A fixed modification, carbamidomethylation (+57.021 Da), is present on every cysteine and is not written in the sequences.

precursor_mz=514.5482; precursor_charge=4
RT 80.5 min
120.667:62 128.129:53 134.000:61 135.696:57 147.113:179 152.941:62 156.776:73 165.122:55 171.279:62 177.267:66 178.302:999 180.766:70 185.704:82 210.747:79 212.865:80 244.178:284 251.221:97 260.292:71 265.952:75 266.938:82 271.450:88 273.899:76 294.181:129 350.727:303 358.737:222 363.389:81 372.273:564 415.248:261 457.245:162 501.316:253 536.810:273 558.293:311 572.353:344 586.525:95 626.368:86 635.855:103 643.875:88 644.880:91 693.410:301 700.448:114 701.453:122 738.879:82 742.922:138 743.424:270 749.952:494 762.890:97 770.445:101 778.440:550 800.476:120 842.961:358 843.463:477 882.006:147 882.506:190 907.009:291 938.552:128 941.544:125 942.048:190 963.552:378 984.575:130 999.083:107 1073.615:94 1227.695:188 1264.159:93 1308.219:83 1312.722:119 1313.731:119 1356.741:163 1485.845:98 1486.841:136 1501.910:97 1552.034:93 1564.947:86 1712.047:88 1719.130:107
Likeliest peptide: YLYTLVITDKEKAEKLK 99%
Molecular formula: C96H159N21O28 | Calculated monoisotopic mass: 2054.1663 Da | Precursor error: -1.3 ppm | Intensity explained: 60% | From protein: Large ribosomal subunit protein eL38 (RPL38, P63173) | Location: 41-57 | Neutral mass: 2054.164 Da | Order not shown by the fragments: I7-T8, D9-K10
Peak labels: y1 at 147.113, z2 at 244.178, c2 at 294.181, z6²⁺ at 350.727, z3 at 372.273, z7²⁺ at 415.248, c3 at 457.245, z4 at 501.316, z9²⁺ at 536.810, c4 at 558.293, z5 at 572.353, z11²⁺ at 643.875, z12²⁺ at 693.410, z6 at 700.448, z6+H at 701.453, c12²⁺ at 742.922, z13²⁺ at 749.952, c6 at 770.445, c13²⁺ at 778.440, z14²⁺ at 800.476, c14²⁺ at 842.961, c14²⁺+i at 843.463, z15²⁺ at 882.006, z15²⁺+i at 882.506, c15²⁺ at 907.009, z16²⁺ at 938.552, c16²⁺ at 963.552, c8 at 984.575, z9+H at 1073.615, c10 at 1227.695, c11 at 1356.741

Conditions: Derived from Homo sapiens. Experimental condition: strain: U2OS; material: cells; genotype: HPF1 knockout; treatment: hydrogen peroxide; dose: 2 mM; time: 10 min; extract: nuclear soluble fraction, mono-ADP-ribose peptide enrichment. Digestion was done with trypsin. MS2 spectra: ETD, acquired on Orbitrap Fusion Lumos.